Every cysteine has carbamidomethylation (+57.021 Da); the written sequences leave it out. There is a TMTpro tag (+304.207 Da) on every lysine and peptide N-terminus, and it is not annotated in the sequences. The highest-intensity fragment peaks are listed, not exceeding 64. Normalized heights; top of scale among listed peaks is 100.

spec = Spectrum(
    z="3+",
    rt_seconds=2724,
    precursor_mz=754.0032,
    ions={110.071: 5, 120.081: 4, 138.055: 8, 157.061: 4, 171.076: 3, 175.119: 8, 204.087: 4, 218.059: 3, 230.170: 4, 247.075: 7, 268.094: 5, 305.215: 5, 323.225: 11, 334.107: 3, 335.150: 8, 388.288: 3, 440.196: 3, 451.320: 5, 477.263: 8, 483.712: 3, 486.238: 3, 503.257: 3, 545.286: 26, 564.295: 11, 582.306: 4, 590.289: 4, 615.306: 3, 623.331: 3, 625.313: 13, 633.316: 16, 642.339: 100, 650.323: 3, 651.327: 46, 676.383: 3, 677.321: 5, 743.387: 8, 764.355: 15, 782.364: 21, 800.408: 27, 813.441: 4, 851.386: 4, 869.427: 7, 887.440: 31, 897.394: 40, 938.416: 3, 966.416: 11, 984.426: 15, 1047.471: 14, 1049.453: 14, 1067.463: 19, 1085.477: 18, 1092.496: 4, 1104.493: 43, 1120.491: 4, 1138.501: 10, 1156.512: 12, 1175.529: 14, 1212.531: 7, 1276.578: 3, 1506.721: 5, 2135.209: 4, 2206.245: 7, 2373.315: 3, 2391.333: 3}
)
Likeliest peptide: GN(deam)SSMDSTAGCSGTPPICR
Conf.: very strong, 98%
Runners-up: none found
Chemical formula: C82[13C]7H147N25[15N]2O35S3
Theoretical neutral mass: 2258.9891 Da
Mass error: -0.6 ppm
Neutral mass: 2258.988 Da
Order not fixed by the main ion series: G1-N2, P16-I17
Matched peaks: 175.12 = y1, 335.15 = y2, 545.29 = y4, 642.34 = y5, 743.39 = y6, 800.41 = y7, 887.44 = y8, 1047.47 = y9, 1104.49 = y10, 1175.53 = y11, 1276.58 = y12, 477.26 = b2, 564.30 = b3, 651.33 = b4, 782.36 = b5, 897.39 = b6, 984.43 = b7, 1085.48 = b8, 1156.51 = b9, 625.31 = y5-NH3, 869.43 = y8-H2O, 633.32 = b4-H2O, 764.36 = b5-H2O, 966.42 = b7-H2O, 1067.46 = b8-H2O, 1138.50 = b9-H2O, 623.33 = a4, 218.06 = internal-GC, 247.08 = internal-MD, 334.11 = internal-SMD, 305.22 = whole tag

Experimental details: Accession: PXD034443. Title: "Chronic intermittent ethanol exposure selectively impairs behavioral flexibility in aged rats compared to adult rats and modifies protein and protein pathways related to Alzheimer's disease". Source organism: Rattus norvegicus. Recorded for this sample: material: hippocampus; time: young adult (8 weeks old at start); tmt mix: ethanol gavage and water gavage rats; fraction: 11. Proteolysis was carried out with trypsin. Recorded on Q Exactive HF.